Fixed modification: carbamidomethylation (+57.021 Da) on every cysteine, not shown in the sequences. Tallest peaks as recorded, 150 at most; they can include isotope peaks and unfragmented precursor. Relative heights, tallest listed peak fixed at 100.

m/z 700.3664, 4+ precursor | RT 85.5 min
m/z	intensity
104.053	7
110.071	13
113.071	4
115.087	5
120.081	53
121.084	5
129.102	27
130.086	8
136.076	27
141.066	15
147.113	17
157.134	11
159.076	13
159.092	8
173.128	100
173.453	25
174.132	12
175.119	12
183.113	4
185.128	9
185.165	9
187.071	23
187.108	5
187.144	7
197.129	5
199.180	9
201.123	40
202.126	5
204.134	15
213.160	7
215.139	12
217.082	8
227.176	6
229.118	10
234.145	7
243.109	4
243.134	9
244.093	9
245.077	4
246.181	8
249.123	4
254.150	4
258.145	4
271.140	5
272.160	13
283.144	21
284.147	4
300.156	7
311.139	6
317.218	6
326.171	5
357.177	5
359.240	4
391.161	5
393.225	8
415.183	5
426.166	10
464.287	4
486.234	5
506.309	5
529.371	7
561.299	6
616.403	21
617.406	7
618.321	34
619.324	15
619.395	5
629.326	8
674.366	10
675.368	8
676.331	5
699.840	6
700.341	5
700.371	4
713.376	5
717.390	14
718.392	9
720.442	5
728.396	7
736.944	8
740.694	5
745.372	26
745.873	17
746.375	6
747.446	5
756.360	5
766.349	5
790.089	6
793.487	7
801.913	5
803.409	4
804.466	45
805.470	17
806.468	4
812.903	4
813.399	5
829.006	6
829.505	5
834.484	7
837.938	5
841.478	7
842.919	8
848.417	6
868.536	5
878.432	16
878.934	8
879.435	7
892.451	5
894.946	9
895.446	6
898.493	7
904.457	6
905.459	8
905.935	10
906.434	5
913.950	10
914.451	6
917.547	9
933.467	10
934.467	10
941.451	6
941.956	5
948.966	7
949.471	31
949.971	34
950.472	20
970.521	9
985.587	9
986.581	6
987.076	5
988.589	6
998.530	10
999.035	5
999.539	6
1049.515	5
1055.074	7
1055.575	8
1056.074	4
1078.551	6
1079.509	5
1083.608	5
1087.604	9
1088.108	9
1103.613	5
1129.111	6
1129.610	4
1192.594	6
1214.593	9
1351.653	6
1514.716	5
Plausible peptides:
1. ADLDQFLEALKEHNADAIGMSGLLVK	0.99
Error: +1.6 ppm
Intensity explained: 29%
Source protein: Methionine synthase (SMUL_2129, A0AA86APA2)
Protein positions: 751-776
Taxon: Sulfurospirillum multivorans
Neutral mass: 2797.436 Da
Order not fixed by the main ion series: A1-D2, Q5-F6, E8-A9, L10-E12, H13-N14, G22-L24
Explained peaks: y1 +K at 147.113; y2 +V at 246.181; y5 +GLL at 529.371; y6 +S at 616.403; y7 +M at 747.446; y8 +G at 804.466; y9 +I at 917.547; y10 +A at 988.589; y11 +D at 1103.613; y14(2+) +HNA at 713.376; y17(2+) +LKE at 898.493; y19(2+) +EA at 998.530; y20(2+) +L at 1055.074; b2 +AD at 187.071; b3 +L at 300.156; b4 +D at 415.183; b14(2+) at 812.903; b15(2+) +A at 848.417; b16(2+) +D at 905.935; b17(2+) +A at 941.451; y1-H2O at 129.102; y1-NH3 at 130.086; a2 at 159.076; a3 at 272.160; int. SGL at 258.145; int. LDQ at 357.177; int. DQF at 391.161; M immonium at 104.053; H immonium at 110.071; F immonium at 120.081; F immonium isotope at 121.084; y6 isotope at 617.406; y8 isotope at 805.470; y8 2nd isotope at 806.468; b14(2+) isotope at 813.399; b16(2+) isotope at 906.434; b17(2+) isotope at 941.956; y19(2+) isotope at 999.035; y19(2+) 2nd isotope at 999.539; y20(2+) isotope at 1055.575; y20(2+) 2nd isotope at 1056.074

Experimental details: The study covers Sulfurospirillum multivorans and Sulfurospirillum cavolei NBRC 109482. The protease here was trypsin. Instrument used: Orbitrap Fusion. Fragmentation used: HCD.